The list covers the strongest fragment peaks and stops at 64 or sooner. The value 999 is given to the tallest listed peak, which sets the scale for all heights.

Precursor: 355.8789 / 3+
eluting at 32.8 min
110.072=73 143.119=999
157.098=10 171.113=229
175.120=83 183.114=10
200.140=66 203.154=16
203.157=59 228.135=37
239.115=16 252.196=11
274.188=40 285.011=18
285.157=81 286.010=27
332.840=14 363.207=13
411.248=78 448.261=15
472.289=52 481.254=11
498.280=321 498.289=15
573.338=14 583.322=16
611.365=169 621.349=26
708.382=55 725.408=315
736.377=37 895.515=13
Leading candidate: AVGLNLSHVR - 99%
Chemical formula: C46H80N16O13 | Precursor mass error: +5.4 ppm | Cleavages seen: 8 of 9 | From protein: E3 SUMO-protein ligase CBX4 (CBX4, O00257) | Species: Homo sapiens | Observed mass: 1064.615 Da
Ion assignments: 143.12 -> a2, 498.28 -> y4, 725.41 -> y6, 171.11 -> b2, 611.37 -> y5, 175.12 -> y1, 285.16 -> GLN internal, 411.25 -> y3, 110.07 -> imm H, 200.14 -> a3, 708.38 -> y6-NH3, 274.19 -> y2, 228.14 -> b3, 448.26 -> y8²⁺, 363.21 -> y6²⁺, 895.52 -> y8, 481.25 -> y4-NH3, 157.10 -> VG internal

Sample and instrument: Sample organism: Homo sapiens. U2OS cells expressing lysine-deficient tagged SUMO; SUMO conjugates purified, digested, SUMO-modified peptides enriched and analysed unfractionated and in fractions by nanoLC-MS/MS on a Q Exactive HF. Experimental condition: strain: U2OS; material: cells; method: Q Exactive HF; fraction: F3. Method used for fragmentation: HCD.